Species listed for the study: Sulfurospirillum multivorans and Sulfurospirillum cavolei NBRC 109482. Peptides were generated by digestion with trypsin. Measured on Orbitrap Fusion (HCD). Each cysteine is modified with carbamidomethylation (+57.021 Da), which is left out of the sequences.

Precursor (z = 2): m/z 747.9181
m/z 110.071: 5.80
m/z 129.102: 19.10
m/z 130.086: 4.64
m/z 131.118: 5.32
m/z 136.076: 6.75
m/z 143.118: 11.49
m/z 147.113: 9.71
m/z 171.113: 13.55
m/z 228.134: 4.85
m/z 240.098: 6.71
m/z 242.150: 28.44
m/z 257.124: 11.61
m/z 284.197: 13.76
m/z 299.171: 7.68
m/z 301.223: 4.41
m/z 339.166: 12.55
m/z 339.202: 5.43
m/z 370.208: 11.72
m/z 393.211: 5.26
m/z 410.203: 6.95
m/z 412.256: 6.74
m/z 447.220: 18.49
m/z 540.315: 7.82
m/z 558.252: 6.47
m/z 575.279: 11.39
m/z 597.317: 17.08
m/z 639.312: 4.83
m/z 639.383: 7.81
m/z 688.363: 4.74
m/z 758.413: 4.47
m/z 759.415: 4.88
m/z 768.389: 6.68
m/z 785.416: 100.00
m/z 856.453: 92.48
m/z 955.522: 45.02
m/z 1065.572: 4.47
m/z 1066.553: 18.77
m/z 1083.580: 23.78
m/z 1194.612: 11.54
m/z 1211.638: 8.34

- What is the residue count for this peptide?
  Residue count: 14.

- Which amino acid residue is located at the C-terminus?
  Lysine [K].

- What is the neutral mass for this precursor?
  Take the m/z, subtract 1.00728, multiply what remains by 2, and you get 1493.822 Da.

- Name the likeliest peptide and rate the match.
  1) GIIQQVAPLQGNEK	firm

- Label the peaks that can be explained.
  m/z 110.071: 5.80 [?]
m/z 129.102: 19.10 [y1-H2O]
m/z 130.086: 4.64 [y1-NH3]
m/z 131.118: 5.32 [?]
m/z 136.076: 6.75 [?]
m/z 143.118: 11.49 [a2]
m/z 147.113: 9.71 [y1]
m/z 171.113: 13.55 [b2]
m/z 228.134: 4.85 [internal QV]
m/z 240.098: 6.71 [?]
m/z 242.150: 28.44 [internal IQ]
m/z 257.124: 11.61 [internal QQ]
m/z 284.197: 13.76 [b3]
m/z 299.171: 7.68 [internal QVA]
m/z 301.223: 4.41 [?]
m/z 339.166: 12.55 [?]
m/z 339.202: 5.43 [internal PLQ]
m/z 370.208: 11.72 [internal IQQ]
m/z 393.211: 5.26 [y7++]
m/z 410.203: 6.95 [?]
m/z 412.256: 6.74 [b4]
m/z 447.220: 18.49 [y4]
m/z 540.315: 7.82 [b5]
m/z 558.252: 6.47 [y5-NH3]
m/z 575.279: 11.39 [y5]
m/z 597.317: 17.08 [y11-H2O++]
m/z 639.312: 4.83 [internal PLQGNE]
m/z 639.383: 7.81 [b6]
m/z 688.363: 4.74 [y6]
m/z 758.413: 4.47 [?]
m/z 759.415: 4.88 [?]
m/z 768.389: 6.68 [y7-NH3]
m/z 785.416: 100.00 [y7]
m/z 856.453: 92.48 [y8]
m/z 955.522: 45.02 [y9]
m/z 1065.572: 4.47 [y10-H2O]
m/z 1066.553: 18.77 [y10-NH3]
m/z 1083.580: 23.78 [y10]
m/z 1194.612: 11.54 [y11-NH3]
m/z 1211.638: 8.34 [y11]

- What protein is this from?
  Diguanylate cyclase (SMUL_2148, A0AA86AMG1, Sulfurospirillum multivorans), residues 109 to 122.

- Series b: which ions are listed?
  b2, b3, b4, b5 and b6.

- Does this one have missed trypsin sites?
  It has none.